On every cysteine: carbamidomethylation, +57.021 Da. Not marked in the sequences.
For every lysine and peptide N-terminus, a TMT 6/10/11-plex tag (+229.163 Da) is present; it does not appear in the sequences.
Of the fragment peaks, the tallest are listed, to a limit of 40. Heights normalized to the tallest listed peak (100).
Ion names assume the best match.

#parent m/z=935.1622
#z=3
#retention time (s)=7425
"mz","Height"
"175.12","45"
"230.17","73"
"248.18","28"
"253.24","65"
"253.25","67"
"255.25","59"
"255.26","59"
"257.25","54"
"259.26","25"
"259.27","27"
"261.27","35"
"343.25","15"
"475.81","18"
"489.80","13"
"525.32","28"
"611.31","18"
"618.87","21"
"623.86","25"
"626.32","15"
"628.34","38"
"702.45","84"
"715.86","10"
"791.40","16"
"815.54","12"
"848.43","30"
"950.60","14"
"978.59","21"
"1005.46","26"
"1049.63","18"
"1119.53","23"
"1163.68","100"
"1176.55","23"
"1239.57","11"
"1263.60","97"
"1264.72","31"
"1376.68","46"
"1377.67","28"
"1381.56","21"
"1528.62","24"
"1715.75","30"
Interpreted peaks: {"1163.68": "b6", "702.45": "b2", "230.17": "intact tag", "1376.68": "y14-CH4SO", "175.12": "y1", "628.34": "y6", "1264.72": "b7", "525.32": "b5^2+", "623.86": "b7-H2O^2+", "1119.53": "y11-CH4SO", "1176.55": "y12-CH4SO", "978.59": "b4", "1049.63": "b5", "611.31": "y6-NH3", "791.40": "y7", "950.60": "a4", "489.80": "b4^2+", "815.54": "b3"}
Match: KDLYANTVLSGGSTM[Oxidation]YPGIADR
Assignment confidence: 90%
Mods: oxidation on M15
Formula: C117[13C]8H201N29[15N]2O39S
Error: +0.7 ppm
Bond coverage: 9 of 21
Residues whose order the peaks leave open: K1-D2, V8-M15, P17-D21

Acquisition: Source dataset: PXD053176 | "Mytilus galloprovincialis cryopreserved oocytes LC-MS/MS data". The specimen is from Mytilus galloprovincialis. Conditions of this sample: material: oocytes; multiplexed conditions: seawater control, DMSO 1.5 M, ethylene glycol 1.5 M, each cryoprotectant with flash freezing or monitored slow freezing; fraction: 7. enzyme=trypsin. Instrument = LTQ Orbitrap Elite.